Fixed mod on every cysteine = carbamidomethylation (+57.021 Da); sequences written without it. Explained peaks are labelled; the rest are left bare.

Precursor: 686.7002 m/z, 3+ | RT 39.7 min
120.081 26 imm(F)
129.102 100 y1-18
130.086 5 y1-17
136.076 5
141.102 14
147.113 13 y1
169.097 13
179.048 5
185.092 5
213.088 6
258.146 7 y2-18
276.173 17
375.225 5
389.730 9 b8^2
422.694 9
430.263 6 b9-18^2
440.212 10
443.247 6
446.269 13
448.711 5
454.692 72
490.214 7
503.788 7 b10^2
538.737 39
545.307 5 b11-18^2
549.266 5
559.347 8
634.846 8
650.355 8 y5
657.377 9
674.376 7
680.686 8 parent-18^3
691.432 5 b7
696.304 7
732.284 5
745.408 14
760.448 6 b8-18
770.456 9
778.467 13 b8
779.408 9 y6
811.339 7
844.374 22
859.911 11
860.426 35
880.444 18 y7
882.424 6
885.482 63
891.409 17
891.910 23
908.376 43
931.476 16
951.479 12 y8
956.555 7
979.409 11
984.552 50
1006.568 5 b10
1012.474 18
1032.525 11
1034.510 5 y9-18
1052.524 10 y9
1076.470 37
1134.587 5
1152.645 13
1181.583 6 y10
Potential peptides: {"KAHVLAASVETATENFLEK": "secure, 99%"}
Chemical formula: C91H148N24O30
Explained intensity: 29%
Bond coverage: 9 of 18
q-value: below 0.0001
Measured neutral mass: 2057.079 Da
Another precursor seems to contribute: KGFIGPGIDVPAPDM(ox)STGER (3+), giving y5 549.266, b7 657.377, y6 696.304, b8 770.456, b9 885.482, y8 908.376, b10 984.552, y10 1076.470, b12 1152.645

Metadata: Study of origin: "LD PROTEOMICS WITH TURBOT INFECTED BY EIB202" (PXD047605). Taxonomy: Scophthalmus maximus. Sample conditions: material: liver lipid droplets; time: 48 hours post-injection; treatment: PBS injection (control). The proteins were cleaved with trypsin. The measurements used Q Exactive HF as the mass spectrometer and HCD for fragmentation.